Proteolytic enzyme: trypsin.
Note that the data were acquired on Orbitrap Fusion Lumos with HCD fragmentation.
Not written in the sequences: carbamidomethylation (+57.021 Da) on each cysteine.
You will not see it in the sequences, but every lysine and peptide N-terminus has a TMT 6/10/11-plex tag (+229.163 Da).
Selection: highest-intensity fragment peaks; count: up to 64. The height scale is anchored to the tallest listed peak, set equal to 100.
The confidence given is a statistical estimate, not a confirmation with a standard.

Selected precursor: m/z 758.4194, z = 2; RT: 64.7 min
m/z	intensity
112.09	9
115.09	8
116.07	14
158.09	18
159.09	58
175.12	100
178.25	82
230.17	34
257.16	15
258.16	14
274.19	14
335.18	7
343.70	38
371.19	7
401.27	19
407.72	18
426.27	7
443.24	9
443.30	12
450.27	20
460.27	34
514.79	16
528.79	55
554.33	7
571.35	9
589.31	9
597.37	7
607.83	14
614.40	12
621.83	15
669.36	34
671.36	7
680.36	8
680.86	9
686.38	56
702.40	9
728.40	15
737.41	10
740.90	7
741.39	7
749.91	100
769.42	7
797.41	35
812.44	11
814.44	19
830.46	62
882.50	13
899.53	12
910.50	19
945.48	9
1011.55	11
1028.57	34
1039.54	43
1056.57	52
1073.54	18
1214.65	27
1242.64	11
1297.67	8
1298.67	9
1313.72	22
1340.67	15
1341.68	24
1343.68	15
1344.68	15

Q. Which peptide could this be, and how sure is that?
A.
  GRQDQIEWVR [almost certain, 99%]

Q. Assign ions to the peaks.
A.
parent-17(2+): 749.91
y1: 175.12
y6: 830.46
imm W: 159.09
b4: 686.38
b7(2+): 528.79
b7: 1056.57
b7-17: 1039.54
b5-17: 797.41
y3: 460.27
a7: 1028.57
tag ion: 230.17
b4-17: 669.36
a8: 1214.65
b6-17: 910.50
b5: 814.44
y8: 1073.54
b5(2+): 407.72
y1-17: 158.09
b8(2+): 621.83
y2-17: 257.16
y2: 274.19
b2: 443.30
y6-18: 812.44
b8: 1242.64
b3: 571.35
y3-17: 443.24
y7: 945.48
y4: 589.31
imm R-17: 112.09
y5: 702.40
b9(2+): 671.36
b2-17: 426.27
b3-17: 554.33
QIE internal: 371.19

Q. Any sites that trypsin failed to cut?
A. 1 in total, after R2.

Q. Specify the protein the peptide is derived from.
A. Precorrin-3B C17-methyltransferase (Dhaf_1300, B8G238), residues 177 to 186.

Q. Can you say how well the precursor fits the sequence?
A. The computed m/z is 758.4151; the error is therefore +5.7 ppm.

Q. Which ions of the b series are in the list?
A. b2, b3, b4, b5, b7, b8 and b9.